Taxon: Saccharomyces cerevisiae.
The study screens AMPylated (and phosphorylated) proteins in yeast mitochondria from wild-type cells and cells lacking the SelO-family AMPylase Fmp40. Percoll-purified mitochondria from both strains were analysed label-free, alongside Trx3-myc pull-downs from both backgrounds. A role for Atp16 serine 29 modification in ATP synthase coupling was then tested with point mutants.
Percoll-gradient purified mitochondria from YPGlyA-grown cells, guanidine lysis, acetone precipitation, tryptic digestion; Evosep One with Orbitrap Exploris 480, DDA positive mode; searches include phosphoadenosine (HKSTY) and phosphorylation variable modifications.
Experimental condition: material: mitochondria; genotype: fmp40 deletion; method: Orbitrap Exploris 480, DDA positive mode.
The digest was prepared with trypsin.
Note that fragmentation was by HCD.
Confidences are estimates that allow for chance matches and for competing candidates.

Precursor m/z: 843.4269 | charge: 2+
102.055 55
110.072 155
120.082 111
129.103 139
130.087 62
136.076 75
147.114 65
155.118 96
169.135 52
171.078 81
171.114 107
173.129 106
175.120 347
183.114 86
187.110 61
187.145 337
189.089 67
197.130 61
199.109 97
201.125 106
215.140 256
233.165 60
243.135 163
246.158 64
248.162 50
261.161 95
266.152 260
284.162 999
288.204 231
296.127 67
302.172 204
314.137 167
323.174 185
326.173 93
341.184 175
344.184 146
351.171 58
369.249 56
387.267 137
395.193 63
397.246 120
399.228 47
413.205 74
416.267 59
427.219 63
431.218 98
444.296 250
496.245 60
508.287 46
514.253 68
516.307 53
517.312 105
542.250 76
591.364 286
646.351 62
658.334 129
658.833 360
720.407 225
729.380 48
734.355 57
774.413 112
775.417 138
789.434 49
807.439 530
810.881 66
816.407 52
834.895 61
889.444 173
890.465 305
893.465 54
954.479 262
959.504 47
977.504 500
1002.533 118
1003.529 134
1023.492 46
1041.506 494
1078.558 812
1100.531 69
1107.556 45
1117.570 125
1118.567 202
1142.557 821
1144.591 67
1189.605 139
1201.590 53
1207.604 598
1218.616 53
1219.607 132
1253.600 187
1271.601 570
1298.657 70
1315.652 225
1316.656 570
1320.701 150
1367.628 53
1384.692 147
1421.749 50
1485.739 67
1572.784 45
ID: LSTLETSM[+15.9949]SEFGVIR [99%]
Chemical formula: C72H120N18O26S
Intensity explained: 58%
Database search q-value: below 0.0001
Protein's organism: Saccharomyces cerevisiae
Observed mass: 1684.839 Da
Residues whose order the peaks leave open: G12-V13
Peak annotations: 102.055 imm E, 120.082 imm F, 171.078 internal-ST-H2O, 173.129 a2, 175.120 y1, 183.114 b2-H2O, 187.145 internal-TL-CO, 189.089 internal-ST, 197.130 internal-TL-H2O, 201.125 b2, 215.140 internal-TL, 243.135 internal-LE, 284.162 b3-H2O, 288.204 y2, 302.172 b3, 326.173 internal-TLE-H2O, 344.184 internal-TLE, 397.246 b4-H2O, 431.218 internal-STLE, 444.296 y4, 591.364 y5, 720.407 y6, 734.355 y13-H2O++, 789.434 y7-H2O, 807.439 y7, 954.479 y8, 977.504 y9-CH4SO, 1023.492 y9-H2O, 1041.506 y9, 1078.558 y10-CH4SO, 1142.557 y10, 1207.604 y11-CH4SO, 1253.600 y11-H2O, 1271.601 y11, 1384.692 y12, 1485.739 y13, 1572.784 y14